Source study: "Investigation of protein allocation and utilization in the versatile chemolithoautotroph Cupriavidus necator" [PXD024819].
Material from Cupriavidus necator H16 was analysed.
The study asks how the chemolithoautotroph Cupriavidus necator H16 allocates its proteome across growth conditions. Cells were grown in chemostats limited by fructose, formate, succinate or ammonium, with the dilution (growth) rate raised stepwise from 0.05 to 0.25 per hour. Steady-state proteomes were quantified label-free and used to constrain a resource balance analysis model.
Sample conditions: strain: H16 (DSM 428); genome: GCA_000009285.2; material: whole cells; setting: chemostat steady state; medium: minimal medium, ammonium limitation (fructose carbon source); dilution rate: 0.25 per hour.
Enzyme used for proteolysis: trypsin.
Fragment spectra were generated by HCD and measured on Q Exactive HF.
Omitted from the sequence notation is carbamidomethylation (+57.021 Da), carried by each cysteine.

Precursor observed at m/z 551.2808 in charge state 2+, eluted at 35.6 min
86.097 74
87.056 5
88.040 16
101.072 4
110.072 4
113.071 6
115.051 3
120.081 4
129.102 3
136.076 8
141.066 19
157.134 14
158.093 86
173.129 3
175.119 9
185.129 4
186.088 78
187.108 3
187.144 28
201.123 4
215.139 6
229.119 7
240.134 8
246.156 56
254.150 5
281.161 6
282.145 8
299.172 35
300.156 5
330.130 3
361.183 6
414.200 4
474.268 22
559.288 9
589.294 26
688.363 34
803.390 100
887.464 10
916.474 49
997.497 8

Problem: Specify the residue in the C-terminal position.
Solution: R (arginine).

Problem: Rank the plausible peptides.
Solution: NAIDVDLDAR [99%]

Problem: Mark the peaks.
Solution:
m/z 175.119: y1
m/z 246.156: y2
m/z 361.183: y3
m/z 474.268: y4
m/z 589.294: y5
m/z 688.363: y6
m/z 803.390: y7
m/z 916.474: y8
m/z 186.088: b2
m/z 299.172: b3
m/z 414.200: b4
m/z 281.161: b3-H2O
m/z 282.145: b3-NH3
m/z 87.056: a1
m/z 158.093: a2
m/z 157.134: int. AI-CO
m/z 185.129: int. AI
m/z 201.123: int. ID-CO
m/z 229.119: int. ID
m/z 300.156: int. AID
m/z 330.130: int. DVD
m/z 86.097: imm. L/I
m/z 88.040: imm. D

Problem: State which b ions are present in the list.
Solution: b2, b3 and b4.

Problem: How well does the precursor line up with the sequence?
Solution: The mass error is +0.8 ppm, as the calculated m/z is 551.2804.